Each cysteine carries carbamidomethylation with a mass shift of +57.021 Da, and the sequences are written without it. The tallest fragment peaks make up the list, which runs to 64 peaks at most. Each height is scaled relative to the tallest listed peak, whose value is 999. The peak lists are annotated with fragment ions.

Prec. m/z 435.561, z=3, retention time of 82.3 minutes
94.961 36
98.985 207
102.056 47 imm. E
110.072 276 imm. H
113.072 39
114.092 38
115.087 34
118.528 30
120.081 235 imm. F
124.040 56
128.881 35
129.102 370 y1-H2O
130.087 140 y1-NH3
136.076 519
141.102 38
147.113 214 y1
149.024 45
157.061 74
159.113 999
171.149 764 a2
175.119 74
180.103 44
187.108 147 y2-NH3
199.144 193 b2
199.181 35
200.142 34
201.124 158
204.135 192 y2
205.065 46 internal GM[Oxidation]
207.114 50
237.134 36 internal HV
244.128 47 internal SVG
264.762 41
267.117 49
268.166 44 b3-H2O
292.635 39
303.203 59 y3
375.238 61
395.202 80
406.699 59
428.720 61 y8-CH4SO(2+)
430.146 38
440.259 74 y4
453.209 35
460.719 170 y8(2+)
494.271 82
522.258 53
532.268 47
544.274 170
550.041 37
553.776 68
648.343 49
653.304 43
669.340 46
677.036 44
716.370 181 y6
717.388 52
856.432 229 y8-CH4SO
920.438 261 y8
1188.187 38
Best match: VVSVGM[Oxidation]FEHVGK, firm, 99%
Calculated mass: 1303.6595 Da
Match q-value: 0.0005

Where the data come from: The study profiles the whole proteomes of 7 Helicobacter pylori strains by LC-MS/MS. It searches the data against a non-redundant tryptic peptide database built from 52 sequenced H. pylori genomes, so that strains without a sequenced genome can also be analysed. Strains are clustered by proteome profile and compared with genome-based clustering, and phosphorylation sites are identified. Conditions of this sample: organism: Helicobacter pylori. For digestion, trypsin was used.